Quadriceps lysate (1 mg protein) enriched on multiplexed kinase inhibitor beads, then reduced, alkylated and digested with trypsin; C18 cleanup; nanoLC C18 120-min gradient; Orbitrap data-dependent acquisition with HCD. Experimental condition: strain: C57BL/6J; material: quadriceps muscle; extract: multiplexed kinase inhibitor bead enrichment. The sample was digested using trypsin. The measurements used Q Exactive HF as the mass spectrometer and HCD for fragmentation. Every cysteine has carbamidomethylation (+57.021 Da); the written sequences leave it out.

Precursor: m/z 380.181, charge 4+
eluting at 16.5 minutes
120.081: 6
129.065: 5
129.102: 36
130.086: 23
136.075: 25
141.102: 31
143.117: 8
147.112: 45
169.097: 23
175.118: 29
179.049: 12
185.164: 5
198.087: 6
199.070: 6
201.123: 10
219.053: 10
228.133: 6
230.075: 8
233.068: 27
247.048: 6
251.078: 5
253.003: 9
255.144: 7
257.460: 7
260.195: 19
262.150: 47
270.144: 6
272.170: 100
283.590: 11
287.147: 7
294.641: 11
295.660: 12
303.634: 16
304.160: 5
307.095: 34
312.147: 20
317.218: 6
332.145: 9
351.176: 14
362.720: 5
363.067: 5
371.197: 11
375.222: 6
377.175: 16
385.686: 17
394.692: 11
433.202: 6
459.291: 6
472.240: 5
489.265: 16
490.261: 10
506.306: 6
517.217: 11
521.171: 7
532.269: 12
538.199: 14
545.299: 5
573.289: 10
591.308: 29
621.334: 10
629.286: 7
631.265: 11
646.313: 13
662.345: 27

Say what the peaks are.
175.118  y1
255.144  y2-NH3
272.170  y2
287.147  b6^2
332.145  b3
351.176  b7^2
385.686  b8-H2O^2
394.692  b8^2
573.289  b6
631.265  y5

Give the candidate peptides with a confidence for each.
GHHIGAQSVEDDPR, probability 99%

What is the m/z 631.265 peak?
The peak at m/z 631.265 is assigned to y5, which represents the last 5 residues (EDDPR), charge 1+.

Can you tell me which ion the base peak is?
m/z 272.170 corresponds to y2, i.e. the last 2 residues (PR), charge 1+.